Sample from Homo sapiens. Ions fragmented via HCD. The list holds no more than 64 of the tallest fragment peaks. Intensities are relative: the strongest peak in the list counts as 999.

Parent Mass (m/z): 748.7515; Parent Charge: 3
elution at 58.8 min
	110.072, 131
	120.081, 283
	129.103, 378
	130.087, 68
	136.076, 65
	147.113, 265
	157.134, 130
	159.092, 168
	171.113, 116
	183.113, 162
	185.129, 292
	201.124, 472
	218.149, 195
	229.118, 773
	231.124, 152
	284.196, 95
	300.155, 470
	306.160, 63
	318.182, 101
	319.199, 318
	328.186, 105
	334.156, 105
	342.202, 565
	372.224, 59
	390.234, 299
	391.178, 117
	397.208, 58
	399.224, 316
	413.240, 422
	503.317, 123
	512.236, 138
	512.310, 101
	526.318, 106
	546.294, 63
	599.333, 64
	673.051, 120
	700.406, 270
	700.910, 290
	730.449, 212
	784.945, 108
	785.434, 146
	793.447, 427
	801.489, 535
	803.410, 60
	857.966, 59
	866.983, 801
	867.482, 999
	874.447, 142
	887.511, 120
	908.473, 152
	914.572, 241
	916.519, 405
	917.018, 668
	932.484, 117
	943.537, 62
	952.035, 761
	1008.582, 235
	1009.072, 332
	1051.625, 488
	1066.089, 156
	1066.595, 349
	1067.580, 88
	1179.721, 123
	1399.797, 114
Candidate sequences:
#1 LDIAVFWGYKHIANLLATAK | high, 90%
Molecular formula: C108H166N26O26; Monoisotopic mass: 2243.2467 Da; Mass error: -6.2 ppm; Matched intensity: 86%; Bond coverage: 17 of 19; Taxon: Homo sapiens; Observed mass: 2243.233 Da; Order taken from the database: G8-Y9, N14-L15
Peaks accounted for: [(110.072, "H immonium"), (120.081, "F immonium"), (129.103, "y1-H2O"), (130.087, "y1-NH3"), (136.076, "Y immonium"), (147.113, "y1"), (157.134, "internal-IA-CO"), (159.092, "W immonium"), (171.113, "internal-AV"), (185.129, "internal-IA"), (201.124, "a2"), (218.149, "y2"), (229.118, "b2"), (284.196, "internal-IAV"), (300.155, "internal-DIA"), (306.160, "internal-FW-CO"), (318.182, "internal-AVF"), (319.199, "y3"), (334.156, "internal-FW"), (342.202, "b3"), (372.224, "y4-H2O"), (390.234, "y4"), (391.178, "internal-FWG"), (399.224, "internal-DIAV"), (413.240, "b4"), (503.317, "y5"), (512.310, "b5"), (526.318, "y10^2"), (700.406, "y13^2"), (700.910, "y13^2 M+1"), (730.449, "y7"), (793.447, "y14^2"), (801.489, "y8"), (857.966, "y15-H2O^2"), (866.983, "y15^2"), (867.482, "y15^2 M+1"), (914.572, "y9"), (916.519, "y16^2"), (917.018, "y16^2 M+1"), (952.035, "y17^2"), (1008.582, "y18^2"), (1051.625, "y10"), (1066.089, "y19^2"), (1066.595, "y19^2 M+1"), (1179.721, "y11"), (1399.797, "y13")]